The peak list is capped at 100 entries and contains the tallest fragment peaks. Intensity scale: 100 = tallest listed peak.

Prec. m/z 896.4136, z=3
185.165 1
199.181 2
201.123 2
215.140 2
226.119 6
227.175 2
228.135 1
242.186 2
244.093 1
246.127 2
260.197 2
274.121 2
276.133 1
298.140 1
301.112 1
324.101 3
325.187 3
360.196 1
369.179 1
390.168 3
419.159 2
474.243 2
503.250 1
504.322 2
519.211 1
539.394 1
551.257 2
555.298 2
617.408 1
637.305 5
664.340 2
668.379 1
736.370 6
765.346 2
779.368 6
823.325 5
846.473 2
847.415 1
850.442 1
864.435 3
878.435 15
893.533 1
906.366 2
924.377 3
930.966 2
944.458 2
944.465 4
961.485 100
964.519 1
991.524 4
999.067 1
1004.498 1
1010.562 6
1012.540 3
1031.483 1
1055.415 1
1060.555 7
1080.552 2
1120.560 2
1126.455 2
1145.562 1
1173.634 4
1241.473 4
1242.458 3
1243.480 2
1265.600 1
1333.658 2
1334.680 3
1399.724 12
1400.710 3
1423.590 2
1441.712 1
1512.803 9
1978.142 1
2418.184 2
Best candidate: YC[+57.0215]VGDDITMADLC[+57.0215]LVPQVYNANR
Confidence: confident, 99%
Precursor mass error: +0.0 ppm
Bond coverage: 15 of 22
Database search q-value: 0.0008
Source protein: Uncharacterized protein (NEMVEDRAFT_v1g186779, A7S7Y8)
Organism: Nematostella vectensis
Neutral mass: 2686.219 Da
Residues whose order the peaks leave open: Y1-C2, V3-I7, A21-R23
Fragment matches: y8 = 961.49, y9 = 1060.56, y6 = 736.37, internal-PQ = 226.12, y5 = 637.31, b7 = 823.33, b11 = 1241.47, y10 = 1173.63, b2 = 324.10, internal-VPQ = 325.19, b8 = 924.38, y7 = 864.44, internal-LC[+57.0215] = 274.12, y8-NH3 = 944.46, internal-TMAD = 419.16, b10 = 1126.46, internal-IT = 215.14, b8-H2O = 906.37, y4 = 474.24, internal-LC[+57.0215]-CO = 246.13, y11 = 1333.66, y3 = 360.20, internal-QV = 228.14, b9 = 1055.42, y7-NH3 = 847.42

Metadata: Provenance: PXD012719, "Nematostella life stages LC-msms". The sample was obtained from Nematostella vectensis. Protein cleavage by trypsin. These spectra were measured on Q Exactive. Fragment m/z values are singly charged equivalents where a charge could be assigned, and as recorded otherwise.